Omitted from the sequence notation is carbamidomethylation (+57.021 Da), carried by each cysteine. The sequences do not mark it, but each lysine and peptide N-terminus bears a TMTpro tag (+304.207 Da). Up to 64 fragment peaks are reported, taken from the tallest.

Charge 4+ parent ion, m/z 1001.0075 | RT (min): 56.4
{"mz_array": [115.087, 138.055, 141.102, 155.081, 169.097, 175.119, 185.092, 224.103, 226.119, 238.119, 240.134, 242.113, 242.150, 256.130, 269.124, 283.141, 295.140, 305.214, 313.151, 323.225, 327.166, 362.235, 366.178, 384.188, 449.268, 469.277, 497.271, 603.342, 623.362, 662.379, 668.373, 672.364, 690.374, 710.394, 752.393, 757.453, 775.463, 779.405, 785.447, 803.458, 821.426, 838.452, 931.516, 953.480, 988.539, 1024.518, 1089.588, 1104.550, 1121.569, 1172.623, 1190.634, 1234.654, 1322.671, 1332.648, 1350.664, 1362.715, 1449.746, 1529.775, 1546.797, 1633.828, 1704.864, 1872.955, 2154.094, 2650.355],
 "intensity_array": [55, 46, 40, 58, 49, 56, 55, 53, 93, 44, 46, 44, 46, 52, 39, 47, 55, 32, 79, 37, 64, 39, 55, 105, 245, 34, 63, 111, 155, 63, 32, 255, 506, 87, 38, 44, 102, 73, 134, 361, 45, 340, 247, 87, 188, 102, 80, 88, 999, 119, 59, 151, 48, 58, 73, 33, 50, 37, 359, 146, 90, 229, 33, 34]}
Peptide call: GSPGSIQGTTCPGTQLGPQPAASPSQLPADQSPHTLR, probability 99%
PTMs: only the fixed ones | Mass error: -0.6 ppm | Explained intensity: 93% | Backbone bonds with an ion: 24 of 36 | Source protein: Rho GTPase-activating protein 44 (Arhgap44, F1LQX4) | Position in protein: 605-641 | Protein's organism: Rattus norvegicus | Precursor neutral mass: 4000.001 Da | Order not fixed by the main ion series: P3-G4, P12-Q19, P20-A21, P33-L36
Ion assignments: 141.10 (int(PA-CO)), 155.08 (int(PG)), 169.10 (int(PA)), 175.12 (y1), 185.09 (int(SP)), 224.10 (int(SPG-H2O)), 226.12 (int(PQ)), 238.12 (int(PGT-H2O)), 240.13 (int(PAA)), 242.11 (int(SPG)), 242.15 (int(IQ)), 256.13 (int(PGT)), 283.14 (int(GPQ)), 295.14 (int(PSQ-H2O)), 305.21 (cleaved tag), 313.15 (int(PSQ)), 327.17 (int(PAAS)), 362.24 (b1), 384.19 (int(PGTQ)), 449.27 (b2), 497.27 (int(PGTQL)), 603.34 (b4), 623.36 (y5), 662.38 (a5), 672.36 (b5-H2O), 690.37 (b5), 710.39 (y6), 775.46 (a6), 785.45 (b6-H2O), 803.46 (b6), 821.43 (y7-NH3), 838.45 (y7), 931.52 (b7), 953.48 (y8), 988.54 (b8), 1024.52 (y9), 1089.59 (b9), 1104.55 (y32^3), 1121.57 (y10), 1172.62 (b10-H2O), 1190.63 (b10), 1234.65 (y11), 1322.67 (a11), 1332.65 (b11-H2O), 1350.66 (b11), 1362.72 (y12), 1449.75 (y13), 1529.78 (y14-NH3), 1546.80 (y14), 1633.83 (y15), 1704.86 (y16), 1872.96 (y18)

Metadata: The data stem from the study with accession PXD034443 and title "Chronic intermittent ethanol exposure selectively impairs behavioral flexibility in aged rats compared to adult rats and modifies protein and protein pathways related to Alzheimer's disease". The sample derives from Rattus norvegicus. Sample details: material: hippocampus; time: aged (70 weeks old at start); tmt mix: ethanol gavage and water gavage rats; fraction: 20. The digesting enzyme was trypsin. The mass spectrometer used for acquisition was Q Exactive HF.